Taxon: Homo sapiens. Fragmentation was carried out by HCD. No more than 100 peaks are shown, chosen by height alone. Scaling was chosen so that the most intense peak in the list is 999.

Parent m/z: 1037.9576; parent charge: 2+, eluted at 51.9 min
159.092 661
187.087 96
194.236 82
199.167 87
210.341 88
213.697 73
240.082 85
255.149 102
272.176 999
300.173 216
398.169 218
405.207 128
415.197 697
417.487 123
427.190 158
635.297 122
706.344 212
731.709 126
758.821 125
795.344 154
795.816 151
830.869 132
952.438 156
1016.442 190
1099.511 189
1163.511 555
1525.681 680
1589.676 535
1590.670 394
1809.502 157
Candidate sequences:
* WIDAPDDVFYM[Oxidation]ATEETR	99%
Elemental formula: C92H131N21O32S
Theoretical neutral mass: 2073.8990 Da
Precursor mass error: +0.8 ppm
Share of listed intensity explained: 78%
Order taken from the database: W1-I2, P5-V8, Y10-M11, T13-E14, E15-R17
Interpreted peaks: imm W = 159.09, a2 = 272.18, b2 = 300.17, y3 = 405.21, b3 = 415.20, y5 = 635.30, y6 = 706.34, y13++ = 795.34, y14++ = 830.87, y8-CH4SO = 952.44, y8 = 1016.44, y9-CH4SO = 1099.51, y9 = 1163.51, y13-CH4SO = 1525.68, y13 = 1589.68, y13 13C = 1590.67